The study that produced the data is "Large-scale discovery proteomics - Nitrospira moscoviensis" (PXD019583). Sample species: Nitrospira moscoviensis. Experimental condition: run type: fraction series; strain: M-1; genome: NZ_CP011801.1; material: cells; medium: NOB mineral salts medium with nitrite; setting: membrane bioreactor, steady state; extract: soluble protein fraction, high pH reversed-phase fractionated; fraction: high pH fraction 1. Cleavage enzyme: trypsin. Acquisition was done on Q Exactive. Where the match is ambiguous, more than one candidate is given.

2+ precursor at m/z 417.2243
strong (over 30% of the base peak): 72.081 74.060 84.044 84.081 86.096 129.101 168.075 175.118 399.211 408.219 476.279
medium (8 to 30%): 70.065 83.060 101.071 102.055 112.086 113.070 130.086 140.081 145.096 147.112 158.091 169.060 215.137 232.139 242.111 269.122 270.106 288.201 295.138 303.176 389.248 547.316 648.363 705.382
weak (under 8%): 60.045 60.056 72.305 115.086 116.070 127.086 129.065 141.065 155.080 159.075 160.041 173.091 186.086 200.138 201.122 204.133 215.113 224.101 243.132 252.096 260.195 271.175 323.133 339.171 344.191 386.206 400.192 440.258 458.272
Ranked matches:
* QGTASTLR (very strong, 99%)
PTMs: none
Molecular formula: C33H60N12O13
Precursor error: -7.5 ppm
Backbone bonds with an ion: 7 of 7
Protein's organism: Nitrospira moscoviensis
Measured neutral mass: 832.434 Da
Residues the ladder does not order: none
Identified fragments: 175.118 y1; 476.279 y4; 408.219 p-H2O^2; 86.096 Imm-L/I; 74.060 Imm-T; 84.044 Imm-Q-NH3; 168.075 b2-H2O; 547.316 y5; 158.091 a2; 288.201 y2; 101.071 a1; 389.248 y3; 270.106 b3-NH3; 648.363 y6; 112.086 Imm-R-NH3; 145.096 internal-TA-CO; 215.137 internal-TL; 169.060 b2-NH3; 705.382 y7; 269.122 b3-H2O; 271.175 y2-NH3; 173.091 internal-TA; 155.080 internal-TA-H2O; 141.065 internal-GT-H2O; 159.075 internal-GT; 186.086 b2; 458.272 y4-H2O; 344.191 y7-H2O^2; 60.045 Imm-S